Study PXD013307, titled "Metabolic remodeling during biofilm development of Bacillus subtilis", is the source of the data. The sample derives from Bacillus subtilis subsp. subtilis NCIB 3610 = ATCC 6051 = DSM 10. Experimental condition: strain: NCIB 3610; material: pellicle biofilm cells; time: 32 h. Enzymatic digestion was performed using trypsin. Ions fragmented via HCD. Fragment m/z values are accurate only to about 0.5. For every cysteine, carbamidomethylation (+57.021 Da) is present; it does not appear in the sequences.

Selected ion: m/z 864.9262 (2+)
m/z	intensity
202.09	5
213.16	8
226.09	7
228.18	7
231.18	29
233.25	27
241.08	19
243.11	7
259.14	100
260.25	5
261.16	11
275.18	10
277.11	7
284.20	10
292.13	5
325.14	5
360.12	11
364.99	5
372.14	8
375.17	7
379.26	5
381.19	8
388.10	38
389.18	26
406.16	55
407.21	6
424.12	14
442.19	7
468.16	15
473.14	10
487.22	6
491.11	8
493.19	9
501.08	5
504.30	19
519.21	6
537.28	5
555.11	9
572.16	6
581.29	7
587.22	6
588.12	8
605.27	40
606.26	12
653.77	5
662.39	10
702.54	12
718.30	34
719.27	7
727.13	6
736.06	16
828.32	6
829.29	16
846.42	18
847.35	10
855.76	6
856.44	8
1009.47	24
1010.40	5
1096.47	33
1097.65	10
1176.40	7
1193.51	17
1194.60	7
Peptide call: EEFINSYQLTDNKK (99%)
Modified residues: none
Molecular formula: C76H117N19O27
Mass error: +0.7 ppm
Protein's organism: Bacillus subtilis
Order not fixed by the main ion series: none
Annotation:
| m/z | ion |
|---|---|
| 231.18 | a(2) |
| 241.08 | b(2)-H2O |
| 259.14 | b(2) |
| 275.18 | y(2) |
| 372.14 | y(3)-NH3 |
| 388.10 | b(3)-H2O |
| 389.18 | y(3) |
| 406.16 | b(3) |
| 407.21 | b(3) M+1 |
| 487.22 | y(4)-NH3 |
| 491.11 | a(4) |
| 501.08 | b(4)-H2O |
| 504.30 | y(4) |
| 519.21 | b(4) |
| 587.22 | y(5)-H2O |
| 605.27 | y(5) |
| 606.26 | y(5) M+1 |
| 662.39 | y(11)++ |
| 718.30 | y(6) |
| 719.27 | y(6) M+1 |
| 736.06 | y(12)++ |
| 828.32 | y(7)-H2O |
| 846.42 | y(7) |
| 847.35 | y(7) M+1 |
| 1009.47 | y(8) |
| 1010.40 | y(8) M+1 |
| 1096.47 | y(9) |
| 1097.65 | y(9) M+1 |
| 1193.51 | y(10)-NH3 |
| 1194.60 | y(10)-NH3 M+1 |